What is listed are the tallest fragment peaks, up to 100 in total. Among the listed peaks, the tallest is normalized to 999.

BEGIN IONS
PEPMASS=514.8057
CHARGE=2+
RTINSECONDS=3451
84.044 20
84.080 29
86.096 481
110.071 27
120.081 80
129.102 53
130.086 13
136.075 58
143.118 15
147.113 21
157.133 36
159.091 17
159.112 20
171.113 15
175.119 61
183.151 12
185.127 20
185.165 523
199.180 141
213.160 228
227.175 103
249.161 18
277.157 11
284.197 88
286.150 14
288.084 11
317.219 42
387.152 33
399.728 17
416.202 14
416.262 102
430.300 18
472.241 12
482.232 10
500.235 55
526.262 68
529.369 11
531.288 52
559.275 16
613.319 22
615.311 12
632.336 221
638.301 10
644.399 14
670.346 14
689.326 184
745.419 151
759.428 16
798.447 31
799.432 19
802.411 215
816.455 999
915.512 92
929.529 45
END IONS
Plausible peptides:
  LVALTDLQR, very likely, 90%
Share of listed intensity explained: 67%
Cleavages seen: 6 of 8
Order not shown by the fragments: L1-V2, L7-Q8
Matched peaks: 816.455 y7; 185.165 a2; 86.096 Imm-L/I; 213.160 b2; 632.336 y5; 745.419 y6; 416.262 y3; 284.197 b3; 175.119 y1; 531.288 y4; 157.133 internal AL-CO; 798.447 y7-H2O; 84.044 Imm-Q-NH3; 185.127 internal AL; 799.432 y7-NH3; 399.728 y7-H2O++; 143.118 internal VA-CO; 171.113 internal VA; 286.150 y2-NH3; 615.311 y5-NH3
Likely co-fragmented peptide: VLGDDVIIGK (2+, m/z 514.80): 147.113 y1; 317.219 y3; 430.300 y4; 500.235 b5; 529.369 y5; 644.399 y6; 759.428 y7; 929.529 y9

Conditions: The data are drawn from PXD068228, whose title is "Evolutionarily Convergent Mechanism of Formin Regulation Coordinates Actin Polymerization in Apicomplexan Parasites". Taxon: Toxoplasma gondii ME49. Conditions of this sample: strain: ME49; extract: in-gel tryptic digest. Digestion: trypsin. Instrument of acquisition: Orbitrap Eclipse.